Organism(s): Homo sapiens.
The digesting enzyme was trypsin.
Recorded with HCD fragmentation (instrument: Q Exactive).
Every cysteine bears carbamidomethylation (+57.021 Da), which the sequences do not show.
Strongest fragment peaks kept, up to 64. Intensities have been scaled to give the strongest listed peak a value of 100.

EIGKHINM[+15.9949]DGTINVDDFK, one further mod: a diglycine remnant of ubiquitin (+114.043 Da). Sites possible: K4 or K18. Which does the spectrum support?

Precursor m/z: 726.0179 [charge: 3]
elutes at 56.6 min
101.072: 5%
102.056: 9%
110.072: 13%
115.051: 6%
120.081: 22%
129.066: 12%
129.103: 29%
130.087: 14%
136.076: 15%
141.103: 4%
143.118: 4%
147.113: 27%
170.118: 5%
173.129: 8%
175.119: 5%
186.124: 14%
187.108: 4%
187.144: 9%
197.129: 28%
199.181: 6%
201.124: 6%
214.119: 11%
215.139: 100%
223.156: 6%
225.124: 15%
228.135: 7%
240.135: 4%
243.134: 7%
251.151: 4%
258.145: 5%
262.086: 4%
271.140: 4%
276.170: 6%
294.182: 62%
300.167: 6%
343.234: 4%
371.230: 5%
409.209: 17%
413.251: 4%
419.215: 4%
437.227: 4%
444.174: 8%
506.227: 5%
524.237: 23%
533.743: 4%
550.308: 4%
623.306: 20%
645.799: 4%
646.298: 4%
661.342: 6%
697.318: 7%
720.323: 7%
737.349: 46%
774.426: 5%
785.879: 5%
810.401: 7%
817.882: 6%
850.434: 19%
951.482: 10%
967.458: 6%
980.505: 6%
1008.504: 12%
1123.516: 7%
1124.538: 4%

K4 is the modified position, so the peptide reads EIGK[+114.0429]HINM[+15.9949]DGTINVDDFK. K4, not K18, is consistent with y1 at 147.113, y2 at 294.182 and y4 at 524.237.

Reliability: very high
Explained peaks: 147.11 y1, 294.18 y2, 409.21 y3, 524.24 y4, 623.31 y5, 737.35 y6, 850.43 y7, 951.48 y8, 1008.50 y9, 817.88 y14 2+, 967.46 y16 2+, 243.13 b2, 129.10 y1-H2O, 130.09 y1-NH3, 276.17 y2-H2O, 506.23 y4-H2O, 720.32 y6-NH3, 785.88 y14-CH4SO 2+, 225.12 b2-H2O, 661.34 b5-H2O, 774.43 b6-H2O, 102.06 a1, 215.14 a2, 186.12 int(NV-CO), 214.12 int(NV), 223.16 int(HI-CO), 228.14 int(IN), 251.15 int(HI), 262.09 int(NM[+15.9949]), 300.17 int(GK[+114.0429]), 413.25 int(IGK[+114.0429]), 437.23 int(GK[+114.0429]H), 444.17 int(NVDD), 550.31 int(IGK[+114.0429]H), 110.07 imm(H), 120.08 imm(F)